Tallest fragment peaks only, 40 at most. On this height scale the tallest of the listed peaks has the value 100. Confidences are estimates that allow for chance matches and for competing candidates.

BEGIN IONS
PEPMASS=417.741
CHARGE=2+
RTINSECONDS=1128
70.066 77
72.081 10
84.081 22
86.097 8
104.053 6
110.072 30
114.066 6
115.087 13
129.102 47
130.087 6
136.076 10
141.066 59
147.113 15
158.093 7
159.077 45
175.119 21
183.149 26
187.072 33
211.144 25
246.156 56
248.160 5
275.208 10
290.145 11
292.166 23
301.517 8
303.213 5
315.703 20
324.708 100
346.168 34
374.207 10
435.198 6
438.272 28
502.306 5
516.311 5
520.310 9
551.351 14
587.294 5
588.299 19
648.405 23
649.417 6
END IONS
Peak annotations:
m/z 147.11: y1 +K
m/z 275.21: y2 +K
m/z 438.27: y3 +Y
m/z 551.35: y4 +L
m/z 648.41: y5 +P
m/z 324.71: y5(2+)
m/z 187.07: b2 +AD
m/z 129.10: y1-H2O
m/z 130.09: y1-NH3
m/z 159.08: a2
m/z 183.15: internal-PL-CO
m/z 211.14: internal-PL
m/z 292.17: internal-YK
m/z 374.21: internal-PLY
m/z 502.31: internal-PLYK
m/z 70.07: imm(P)
m/z 84.08: imm(K-NH3)
m/z 86.10: imm(L/I)
m/z 136.08: imm(Y)
Likeliest peptide: ADPLYKK (prob. 0.99)
Elemental formula: C39H63N9O11; Theoretical neutral mass: 833.4647 Da; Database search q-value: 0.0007; Neutral mass: 833.467 Da; Order not fixed by the main ion series: A1-D2

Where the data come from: organism=Streptomyces peucetius subsp. caesius. Digestion of the proteins employed trypsin. Spectra from Q Exactive HF, fragmentation method HCD.